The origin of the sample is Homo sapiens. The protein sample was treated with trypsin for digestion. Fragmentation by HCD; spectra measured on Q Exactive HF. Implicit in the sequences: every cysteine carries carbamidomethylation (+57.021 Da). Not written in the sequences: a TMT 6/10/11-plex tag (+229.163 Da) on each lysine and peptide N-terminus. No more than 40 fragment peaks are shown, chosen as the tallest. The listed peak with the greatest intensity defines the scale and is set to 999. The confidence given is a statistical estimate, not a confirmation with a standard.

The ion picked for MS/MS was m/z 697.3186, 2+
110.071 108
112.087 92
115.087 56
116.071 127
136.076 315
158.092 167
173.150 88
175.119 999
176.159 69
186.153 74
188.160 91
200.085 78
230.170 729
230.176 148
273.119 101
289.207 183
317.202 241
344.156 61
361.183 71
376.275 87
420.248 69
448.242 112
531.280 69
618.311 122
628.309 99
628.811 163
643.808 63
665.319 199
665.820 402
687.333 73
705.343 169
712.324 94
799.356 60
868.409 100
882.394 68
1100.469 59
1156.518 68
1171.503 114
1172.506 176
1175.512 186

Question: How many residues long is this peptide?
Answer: The peptide is 10 residues long.

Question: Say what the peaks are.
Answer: 175.119: y1 +R, 361.183: y3 +AD, 712.324: y6 +SYT, 799.356: y7 +S, 317.202: b1 +S, 448.242: b2 +M, 158.092: y1-NH3, 273.119: y2-NH3, 344.156: y3-NH3, 882.394: y8-CH4SO, 531.280: b3-CH4SO, 618.311: b4-CH4SO, 705.343: b5-CH4SO, 868.409: b6-CH4SO, 289.207: a1, 420.248: a2, 665.319: precursor-CH4SO 2+, 112.087: R-NH3 immonium, 136.076: Y immonium, 230.170: cleaved tag

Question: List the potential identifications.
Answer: SMM(ox)SSYTADR
Confidence: 0.95

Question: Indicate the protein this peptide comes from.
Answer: Protein SON (SON, P18583), residues 1113 to 1122.

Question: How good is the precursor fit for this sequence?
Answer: The error is +0.7 ppm, given a calculated m/z of 697.3181.

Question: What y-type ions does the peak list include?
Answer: y1, y3, y6 and y7.

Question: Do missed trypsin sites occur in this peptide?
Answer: Zero.